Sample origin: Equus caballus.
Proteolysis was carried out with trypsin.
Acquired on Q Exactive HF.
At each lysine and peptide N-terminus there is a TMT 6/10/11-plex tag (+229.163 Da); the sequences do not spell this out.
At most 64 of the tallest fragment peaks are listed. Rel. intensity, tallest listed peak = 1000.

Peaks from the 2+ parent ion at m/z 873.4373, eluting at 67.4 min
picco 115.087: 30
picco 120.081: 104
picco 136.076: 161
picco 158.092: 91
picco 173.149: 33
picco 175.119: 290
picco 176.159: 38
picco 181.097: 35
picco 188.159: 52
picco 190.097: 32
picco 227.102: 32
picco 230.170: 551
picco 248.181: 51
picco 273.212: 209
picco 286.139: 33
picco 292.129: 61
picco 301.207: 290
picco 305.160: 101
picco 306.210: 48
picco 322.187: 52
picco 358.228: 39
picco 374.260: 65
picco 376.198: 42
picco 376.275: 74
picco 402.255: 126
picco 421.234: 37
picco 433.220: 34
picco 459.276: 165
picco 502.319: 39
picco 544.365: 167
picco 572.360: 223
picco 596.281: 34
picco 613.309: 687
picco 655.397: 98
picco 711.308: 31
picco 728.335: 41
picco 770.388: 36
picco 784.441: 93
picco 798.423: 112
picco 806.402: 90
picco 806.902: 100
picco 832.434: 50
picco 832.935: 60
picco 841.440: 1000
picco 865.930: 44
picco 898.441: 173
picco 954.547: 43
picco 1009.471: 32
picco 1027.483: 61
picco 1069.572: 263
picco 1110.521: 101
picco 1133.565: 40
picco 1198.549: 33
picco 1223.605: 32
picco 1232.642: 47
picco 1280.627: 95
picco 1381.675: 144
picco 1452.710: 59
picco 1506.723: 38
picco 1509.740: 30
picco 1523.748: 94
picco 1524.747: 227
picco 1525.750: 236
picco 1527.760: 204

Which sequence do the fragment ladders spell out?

A precursor at m/z 873.4373 with charge 2+ means a neutral mass of 1744.860 Da.

y series | from C-terminus | start H2O + H+ (19.018):
y1 175.119: +156.101 = R
y2 322.187: +147.068 = F
y4 613.309: +291.122 = a gap that fits Q + Y (order open)
y5 728.335: +115.026 = D
y7 898.441: +170.106 = a gap that fits A + V, or G + L/I (order open)
y8 1027.483: +129.042 = E
Intact peptide (MH+) less the final y ion: 718.38 = a stretch that the mass alone does not identify

b ladder (N-terminus first), start = proton (1.007):
b1 301.207: +300.200 = A with the terminal +229.16
b2 402.255: +101.048 = T
b3 459.276: +57.021 = G
b4 572.360: +113.084 = L/I
b 1133.565: +561.205 = a stretch that the mass alone does not identify

Across the two ladders, b 572.360 to the complement of y 1027.483: 147.03 = M(+15.99)

The steps fix ATGLM[Oxidation]E<170.106>D<291.122>FR, where a mass stands for residues that they leave open. I and L are not distinguished.

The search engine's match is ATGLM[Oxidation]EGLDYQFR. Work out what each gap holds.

170.106 Da is GL, whose residues add up to 170.106.
291.122 Da is YQ, whose residues add up to 291.122.
Calculated mass 1744.866 Da; observed 1744.860 Da.

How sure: firm, 99%
Peak labels: parent-CH4SO++ = 841.44, y4 = 613.31, whole tag = 230.17, y1 = 175.12, b1 = 301.21, b9-CH4SO = 1069.57, b4 = 572.36, a1 = 273.21, y7 = 898.44, a4 = 544.37, b3 = 459.28, imm Y = 136.08, y12-CH4SO = 1381.68, b2 = 402.26, imm F = 120.08, y9-CH4SO = 1110.52, y2-NH3 = 305.16, b5-CH4SO = 655.40, y11-CH4SO = 1280.63, b6-CH4SO = 784.44, y1-NH3 = 158.09, a2 = 374.26, y8 = 1027.48, y2 = 322.19, b10-CH4SO = 1232.64, b8-CH4SO = 954.55, y5 = 728.34, b9 = 1133.57, y4-NH3 = 596.28, y3-NH3 = 433.22, int GLD = 286.14, y10-CH4SO = 1223.61, y8-H2O = 1009.47, y5-NH3 = 711.31